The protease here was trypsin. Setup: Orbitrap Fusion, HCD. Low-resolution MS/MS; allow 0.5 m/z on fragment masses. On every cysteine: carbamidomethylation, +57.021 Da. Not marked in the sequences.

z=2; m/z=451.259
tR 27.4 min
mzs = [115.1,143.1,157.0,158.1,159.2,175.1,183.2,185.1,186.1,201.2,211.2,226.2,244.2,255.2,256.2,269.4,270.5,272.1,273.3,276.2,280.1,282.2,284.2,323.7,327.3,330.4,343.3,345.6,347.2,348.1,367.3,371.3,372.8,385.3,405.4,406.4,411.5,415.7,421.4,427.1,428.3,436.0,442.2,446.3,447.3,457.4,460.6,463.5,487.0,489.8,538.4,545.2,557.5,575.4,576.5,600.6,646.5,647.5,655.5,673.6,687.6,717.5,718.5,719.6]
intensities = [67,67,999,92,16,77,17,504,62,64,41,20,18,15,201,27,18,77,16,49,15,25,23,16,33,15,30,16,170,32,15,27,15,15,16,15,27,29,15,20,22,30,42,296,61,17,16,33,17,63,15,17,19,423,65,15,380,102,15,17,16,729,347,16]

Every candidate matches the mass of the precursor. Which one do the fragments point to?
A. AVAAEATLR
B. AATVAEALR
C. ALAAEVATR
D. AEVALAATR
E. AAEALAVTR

C, that is, ALAAEVATR. Matched b and y ions: 5 for A, 6 for B, 12 for C, 6 for D and 8 for E.

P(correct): 0.99
Peak assignments: 157.0 -> a2 or y1-18, 175.1 -> y1, 185.1 -> b2, 256.2 -> b3, 276.2 -> y2, 327.3 -> b4, 347.2 -> y3, 446.3 -> y4, 447.3 -> y4 M+1, 575.4 -> y5, 576.5 -> y5 M+1, 646.5 -> y6, 647.5 -> y6 M+1, 717.5 -> y7, 718.5 -> y7 M+1